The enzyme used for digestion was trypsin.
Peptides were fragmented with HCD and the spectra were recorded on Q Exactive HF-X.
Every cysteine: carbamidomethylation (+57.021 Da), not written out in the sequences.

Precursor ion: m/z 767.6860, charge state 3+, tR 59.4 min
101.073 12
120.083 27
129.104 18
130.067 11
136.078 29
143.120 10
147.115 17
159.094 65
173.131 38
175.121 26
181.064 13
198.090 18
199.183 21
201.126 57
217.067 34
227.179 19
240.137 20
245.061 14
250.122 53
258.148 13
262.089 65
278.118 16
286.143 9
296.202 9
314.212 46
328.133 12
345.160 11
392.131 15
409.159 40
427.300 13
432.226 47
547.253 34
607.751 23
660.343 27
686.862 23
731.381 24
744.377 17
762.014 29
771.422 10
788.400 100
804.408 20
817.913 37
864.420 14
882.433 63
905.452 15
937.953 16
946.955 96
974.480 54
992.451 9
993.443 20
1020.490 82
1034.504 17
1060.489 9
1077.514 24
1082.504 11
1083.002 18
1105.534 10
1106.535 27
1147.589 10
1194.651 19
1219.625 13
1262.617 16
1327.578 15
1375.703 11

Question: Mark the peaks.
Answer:
y7 788.400
y15++ 946.955
y16++ 1020.490
immonium W 159.094
b2 262.089
y14++ 882.433
y8 974.480
y3 432.226
b3 409.159
y13++ 817.913
y4 547.253
precursor-NH3+++ 762.014
y5 660.343
immonium F 120.083
y1 175.121
y6 731.381
y17++ 1077.514
y11++ 686.862
b9++ 607.751
b2-CH4SO 198.090
y12++ 744.377
y15-H2O++ 937.953
b3-NH3 392.131
b10 1327.578
b2-NH3 245.061
immonium Q 101.073
b3-CH4SO 345.160

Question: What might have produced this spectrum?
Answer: M[Oxidation]NFEEFDRELWGAIDQER 0.90

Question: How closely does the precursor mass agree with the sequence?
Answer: Computed m/z 767.6795, giving +8.4 ppm error.

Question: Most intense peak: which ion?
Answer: The identity of the m/z 788.400 peak is y7: the last 7 residues (GAIDQER), charge 1+.

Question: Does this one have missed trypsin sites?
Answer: The number of missed sites is 1: after R8.